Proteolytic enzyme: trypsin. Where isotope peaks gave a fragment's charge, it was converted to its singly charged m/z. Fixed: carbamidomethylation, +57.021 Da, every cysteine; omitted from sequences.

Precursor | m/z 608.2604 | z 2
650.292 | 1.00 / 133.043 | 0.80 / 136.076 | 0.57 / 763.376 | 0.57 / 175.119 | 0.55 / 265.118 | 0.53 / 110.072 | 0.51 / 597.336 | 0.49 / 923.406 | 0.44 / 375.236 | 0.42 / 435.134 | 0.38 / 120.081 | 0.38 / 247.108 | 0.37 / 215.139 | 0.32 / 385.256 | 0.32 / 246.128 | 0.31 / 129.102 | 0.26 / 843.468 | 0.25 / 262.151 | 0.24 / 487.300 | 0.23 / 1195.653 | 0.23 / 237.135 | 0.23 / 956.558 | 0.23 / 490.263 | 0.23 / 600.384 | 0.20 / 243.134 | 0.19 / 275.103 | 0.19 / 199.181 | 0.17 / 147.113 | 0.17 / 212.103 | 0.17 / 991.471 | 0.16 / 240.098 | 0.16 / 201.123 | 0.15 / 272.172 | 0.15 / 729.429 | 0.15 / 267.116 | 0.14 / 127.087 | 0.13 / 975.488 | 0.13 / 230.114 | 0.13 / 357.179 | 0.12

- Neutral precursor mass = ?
  Neutral mass: 1214.506 Da; formula: (m/z − 1.00728) × 2.

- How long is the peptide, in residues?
  Its length is 9 residues.

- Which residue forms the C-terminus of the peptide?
  R = arginine.

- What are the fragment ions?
  175.119 y1 +R, 262.151 y2 +S, 375.236 y3 +L, 490.263 y4 +D, 650.292 y5 +C, 763.376 y6 +I, 923.406 y7 +C, 275.103 b2-H2O, 435.134 b3-H2O, 265.118 a2, 201.123 LS internal, 133.043 Imm-C(cam), 136.076 Imm-Y

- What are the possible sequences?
  EYCICDLSR
ID confidence: 99%